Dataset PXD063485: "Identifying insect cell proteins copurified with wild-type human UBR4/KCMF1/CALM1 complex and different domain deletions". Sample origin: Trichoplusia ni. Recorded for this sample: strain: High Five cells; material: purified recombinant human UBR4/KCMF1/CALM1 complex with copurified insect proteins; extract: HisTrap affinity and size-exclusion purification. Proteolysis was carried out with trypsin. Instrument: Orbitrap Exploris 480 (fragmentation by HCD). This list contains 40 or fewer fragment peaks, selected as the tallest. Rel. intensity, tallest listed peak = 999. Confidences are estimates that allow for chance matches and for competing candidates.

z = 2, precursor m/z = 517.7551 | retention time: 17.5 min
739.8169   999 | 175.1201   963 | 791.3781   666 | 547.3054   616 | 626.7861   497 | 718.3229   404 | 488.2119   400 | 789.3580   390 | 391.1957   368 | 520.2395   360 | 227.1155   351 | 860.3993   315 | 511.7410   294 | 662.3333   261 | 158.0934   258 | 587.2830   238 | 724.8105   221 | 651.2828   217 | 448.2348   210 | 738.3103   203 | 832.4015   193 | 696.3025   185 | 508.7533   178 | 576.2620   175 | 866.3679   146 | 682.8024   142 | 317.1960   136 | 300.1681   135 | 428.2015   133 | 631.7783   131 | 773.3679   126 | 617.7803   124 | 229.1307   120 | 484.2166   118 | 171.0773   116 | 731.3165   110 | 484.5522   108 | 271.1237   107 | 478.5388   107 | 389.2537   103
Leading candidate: SREDVMAAR
Match probability: 99%
Modifications: none
Formula: C40H71N15O15S
Cleavages seen: 7 of 8
Protein: Translation initiation factor eIF2B subunit delta (LOC113496780, A0A7E5VUG7)
Residues: 94-102
Species: Trichoplusia ni
Measured neutral mass: 1033.496 Da
Order not fixed by the main ion series: S1-R2
Annotation:
175.1201: y1 +R
317.1960: y3 +AA
448.2348: y4 +M
547.3054: y5 +V
662.3333: y6 +D
791.3781: y7 +E
488.2119: b4
587.2830: b5 +V
718.3229: b6 +M
789.3580: b7 +A
860.3993: b8 +A
158.0934: y1-NH3
229.1307: y2-NH3
300.1681: y3-NH3
773.3679: y7-H2O
227.1155: b2-NH3
832.4015: a8
508.7533: precursor-H2O++